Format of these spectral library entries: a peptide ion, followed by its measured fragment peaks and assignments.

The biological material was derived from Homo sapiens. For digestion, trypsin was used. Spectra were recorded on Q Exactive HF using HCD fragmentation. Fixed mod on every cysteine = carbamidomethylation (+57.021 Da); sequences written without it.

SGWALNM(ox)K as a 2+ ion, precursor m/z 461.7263
[120.0807, 14]
[129.1021, 24] y1-H2O
[130.0649, 6]
[130.0861, 11] y1-NH3
[132.0807, 8]
[136.0755, 10]
[140.0704, 7]
[145.0607, 8] b2
[147.1126, 19] y1
[152.0817, 7]
[157.0969, 6]
[157.1335, 5]
[158.0809, 4]
[159.0915, 100] immonium W
[170.0599, 10]
[173.1281, 4]
[175.1188, 16]
[185.0918, 16]
[185.1283, 5]
[187.0865, 13]
[187.1438, 4]
[199.1077, 4]
[199.1803, 34]
[201.1233, 4]
[203.1024, 8]
[213.0874, 6]
[215.1388, 10]
[216.1129, 5]
[227.1753, 9]
[228.1345, 4]
[230.1494, 4] y2-CH4SO
[243.1336, 10]
[244.1079, 10]
[253.0930, 6]
[257.1605, 7]
[258.1445, 12]
[275.1709, 9]
[289.1617, 6]
[294.1479, 10] y2
[299.1710, 4] int(ALN)
[317.0916, 4]
[327.1660, 4]
[331.1401, 12] b3
[344.1940, 7] y3-CH4SO
[349.1871, 4]
[359.0276, 5]
[381.1855, 10] y6-NH3++
[390.1998, 6]
[391.1640, 5] y3-NH3
[402.1752, 5] b4
[408.1903, 14] y3
[457.2766, 10] y4-CH4SO
[521.2748, 15] y4
[527.2559, 8]
[528.3123, 25] y5-CH4SO
[561.2988, 7]
[592.3114, 29] y5
[630.3549, 6]
[651.3087, 9]
[674.3799, 5]
[714.3911, 4] y6-CH4SO
[741.3893, 5]
[828.4217, 12]
[925.4714, 16]
Confidence in the match: almost certain, 99%